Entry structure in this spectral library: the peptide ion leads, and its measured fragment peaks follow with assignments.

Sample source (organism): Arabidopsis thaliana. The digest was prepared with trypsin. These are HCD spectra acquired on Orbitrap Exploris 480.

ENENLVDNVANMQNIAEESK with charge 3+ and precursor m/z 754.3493
120.08 | 45,
122.01 | 22,
129.10 | 58 = y(1)-H2O,
130.09 | 20 = y(1)-NH3,
136.08 | 55,
147.11 | 43 = y(1),
170.09 | 14,
175.12 | 56,
185.17 | 13 = internal LV-CO,
186.09 | 19 = internal AN,
186.12 | 19 = internal NV-CO,
200.14 | 13 = internal NL-CO,
201.12 | 22,
213.09 | 11,
213.16 | 16 = internal LV,
214.12 | 11 = internal NV,
216.10 | 12 = a(2),
216.14 | 20 = y(2)-H2O,
218.10 | 11,
226.08 | 35 = b(2)-H2O,
227.30 | 61,
228.14 | 16 = internal NL,
229.12 | 11,
230.08 | 49 = internal DN,
234.15 | 50 = y(2),
243.11 | 14 = internal QN,
244.09 | 32 = b(2),
284.12 | 12,
290.15 | 28,
329.15 | 32 = internal VDN,
345.18 | 18 = y(3)-H2O,
356.19 | 11 = internal QNI,
363.19 | 29 = y(3),
374.15 | 13 = internal NMQ,
378.13 | 10,
424.15 | 12,
428.22 | 15 = internal VDNV,
434.13 | 10,
469.17 | 24 = b(4)-H2O,
475.23 | 29,
492.23 | 40 = y(4),
563.27 | 88 = y(5),
566.21 | 10,
572.27 | 11 = a(5),
576.27 | 20,
582.25 | 56 = b(5)-H2O,
583.25 | 15 = b(5)-NH3,
600.26 | 45 = b(5),
601.27 | 13,
605.33 | 12,
645.27 | 11,
654.32 | 18,
668.41 | 44,
676.36 | 39 = y(6),
676.42 | 11,
681.32 | 11 = b(6)-H2O,
690.32 | 30,
699.33 | 25 = b(6),
701.38 | 12,
736.24 | 11,
766.93 | 19,
773.37 | 13 = y(7)-NH3,
787.34 | 31,
788.44 | 11,
790.40 | 88 = y(7),
796.34 | 12 = b(7)-H2O,
796.47 | 32,
802.44 | 14,
804.36 | 100,
814.36 | 18 = b(7),
886.42 | 18,
894.36 | 10,
901.43 | 34 = y(8)-NH3,
903.43 | 48,
910.38 | 12 = b(8)-H2O,
911.38 | 25 = b(8)-NH3,
918.45 | 71 = y(8),
927.47 | 11,
928.41 | 35 = b(8),
948.99 | 12,
949.41 | 14,
955.97 | 11,
959.53 | 37,
990.49 | 26,
999.49 | 13,
1009.46 | 23,
1027.48 | 25 = b(9),
1046.57 | 20,
1049.50 | 37 = y(9),
1056.52 | 10,
1059.49 | 12,
1063.57 | 14,
1146.52 | 17 = y(10)-NH3,
1160.57 | 10,
1163.54 | 70 = y(10),
1165.53 | 11,
1217.56 | 30 = y(11)-NH3,
1225.59 | 10,
1234.59 | 53 = y(11),
1258.66 | 13
Chance of being right: 0.99

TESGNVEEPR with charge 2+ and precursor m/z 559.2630
129.10 | 6,
130.09 | 2,
140.07 | 9,
141.07 | 1,
145.06 | 2 = internal SG,
147.11 | 7,
151.08 | 1,
158.08 | 2,
159.08 | 4,
168.07 | 7,
170.05 | 3,
171.08 | 2,
175.12 | 5 = y(1),
185.09 | 9,
186.08 | 2,
186.12 | 2,
187.07 | 2,
187.14 | 3,
199.07 | 1,
199.11 | 2,
203.08 | 3,
203.10 | 67 = a(2),
213.09 | 2 = b(2)-H2O,
215.14 | 2,
227.30 | 9,
230.15 | 1,
231.10 | 39 = b(2),
248.16 | 2,
253.09 | 1,
255.15 | 7 = y(2)-NH3,
259.10 | 4 = internal SGN,
272.17 | 41 = y(2),
300.12 | 1 = b(3)-H2O,
317.22 | 1,
318.13 | 3 = b(3),
327.20 | 3,
330.18 | 2,
343.13 | 1,
345.21 | 56,
355.16 | 2,
357.14 | 2 = b(4)-H2O,
358.17 | 2 = internal SGNV,
366.18 | 1,
370.14 | 1,
401.22 | 11 = y(3),
409.14 | 1,
424.18 | 2,
426.16 | 2,
440.17 | 1,
442.19 | 1,
444.18 | 2,
454.16 | 2,
454.68 | 1,
469.21 | 2,
472.17 | 3 = b(5)-NH3,
486.16 | 1,
507.25 | 2,
512.20 | 1,
512.25 | 3 = y(4)-H2O,
520.23 | 1,
521.17 | 1,
523.27 | 1,
530.26 | 28 = y(4),
540.24 | 2,
541.34 | 1,
549.71 | 2,
550.25 | 2 = p-H2O²⁺,
550.70 | 2,
588.27 | 2 = b(6),
592.16 | 3,
616.26 | 1,
629.33 | 17 = y(5),
639.32 | 1,
714.38 | 1,
726.35 | 1,
743.37 | 10 = y(6),
774.40 | 1,
783.37 | 2 = y(7)-NH3,
800.39 | 22 = y(7),
824.44 | 1,
869.42 | 3 = y(8)-H2O,
870.40 | 4 = y(8)-NH3,
887.42 | 100 = y(8),
989.32 | 2,
998.46 | 3 = y(9)-H2O,
999.44 | 1 = y(9)-NH3,
1016.47 | 4 = y(9),
1077.42 | 1
Chance of being right: 0.90

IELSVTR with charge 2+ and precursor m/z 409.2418
120.08 | 5,
122.01 | 4,
129.10 | 5,
130.09 | 3,
133.06 | 3,
136.08 | 3,
143.08 | 2,
147.11 | 4,
158.09 | 2 = y(1)-NH3,
173.09 | 2,
173.13 | 3 = internal LS-CO,
175.00 | 2,
175.12 | 14 = y(1),
185.17 | 3,
187.09 | 3,
187.11 | 2 = internal SV,
197.13 | 4,
198.44 | 2,
201.12 | 15 = internal LS,
201.76 | 1,
204.14 | 2,
207.31 | 1,
213.16 | 2,
215.14 | 48 = a(2),
223.00 | 5,
226.42 | 1,
227.29 | 7,
227.30 | 10,
229.12 | 4,
243.13 | 33 = b(2),
244.10 | 1,
259.14 | 9 = y(2)-NH3,
262.14 | 7,
271.01 | 5,
276.17 | 6 = y(2),
288.20 | 3,
299.00 | 2,
316.01 | 1,
324.02 | 2,
347.20 | 4,
358.21 | 3 = y(3)-NH3,
375.24 | 5 = y(3),
377.17 | 3,
445.24 | 2 = y(4)-NH3,
448.21 | 6,
460.29 | 5,
462.27 | 39 = y(4),
519.24 | 7,
557.34 | 4 = y(5)-H2O,
561.29 | 2,
570.36 | 2,
573.34 | 3,
575.35 | 100 = y(5),
588.37 | 2,
589.33 | 6,
668.24 | 2,
686.39 | 8 = y(6)-H2O,
703.40 | 2,
704.40 | 62 = y(6)
Chance of being right: 0.99

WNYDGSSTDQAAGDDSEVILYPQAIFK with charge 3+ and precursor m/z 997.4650
120.08 | 7 = imm(F),
126.36 | 5,
129.10 | 7 = y(1)-H2O,
135.32 | 5,
136.08 | 17 = imm(Y),
147.11 | 13 = y(1),
152.06 | 5,
159.09 | 11 = imm(W),
173.13 | 5,
197.63 | 4,
199.07 | 7,
199.18 | 5 = internal IL-CO,
201.12 | 6,
213.16 | 7 = internal VI,
219.52 | 4,
226.12 | 8 = internal PQ,
227.18 | 7 = internal IL,
227.28 | 7,
227.30 | 75,
227.31 | 6,
240.10 | 6,
244.09 | 6 = internal DQ,
258.11 | 5,
265.85 | 4,
284.10 | 7 = b(2)-NH3,
294.18 | 15 = y(2),
296.11 | 8,
297.16 | 26 = internal PQA,
301.13 | 16 = b(2),
314.10 | 5,
316.15 | 7 = internal SEV,
375.12 | 6 = internal GDDS,
382.25 | 5,
410.24 | 16 = internal PQAI,
423.16 | 5,
430.16 | 5,
445.18 | 5,
460.22 | 8 = internal YPQA,
464.20 | 7 = b(3),
478.31 | 12 = y(4),
486.15 | 7,
492.30 | 5,
504.16 | 7,
557.19 | 7,
573.31 | 14,
575.20 | 8,
603.23 | 5,
686.39 | 11 = y(6)-NH3,
703.42 | 100 = y(6),
749.83 | 7,
785.45 | 5,
798.80 | 5,
803.56 | 6,
866.48 | 69 = y(7),
867.39 | 6,
882.32 | 7,
967.78 | 5,
979.56 | 48 = y(8),
1092.65 | 33 = y(9),
1137.42 | 6 = b(10)-NH3,
1154.44 | 6 = b(10),
1155.45 | 6 = b(10) 13C,
1191.71 | 21 = y(10),
1208.46 | 8 = b(11)-NH3,
1225.48 | 11 = b(11),
1260.52 | 7,
1279.48 | 7 = b(12)-NH3,
1297.52 | 9,
1318.06 | 8,
1583.59 | 7 = b(15),
1782.67 | 9
Chance of being right: 0.99

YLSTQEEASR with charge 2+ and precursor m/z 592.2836
125.14 | 2,
129.10 | 4,
130.09 | 2,
130.37 | 2,
136.08 | 68 = imm(Y),
147.11 | 3,
157.10 | 2,
158.09 | 2 = y(1)-NH3,
168.87 | 2,
171.08 | 2,
175.12 | 8 = y(1),
189.07 | 2,
197.24 | 2,
201.12 | 2 = internal LS,
227.29 | 12,
244.17 | 2,
249.14 | 2,
249.16 | 61 = a(2),
257.13 | 2,
259.13 | 2,
277.16 | 20 = b(2),
299.14 | 3,
302.26 | 2,
304.16 | 6,
333.19 | 4 = y(3),
346.18 | 3 = b(3)-H2O,
351.17 | 3 = y(6)-H2O²⁺,
364.19 | 3 = b(3),
445.21 | 3 = y(4)-NH3,
462.23 | 8 = y(4),
564.24 | 2,
702.31 | 3 = y(6)-NH3,
708.85 | 2,
719.33 | 12 = y(6),
820.38 | 15 = y(7),
871.39 | 6,
889.41 | 5 = y(8)-H2O,
907.41 | 100 = y(8),
917.40 | 3,
1020.50 | 9 = y(9)
Chance of being right: 0.99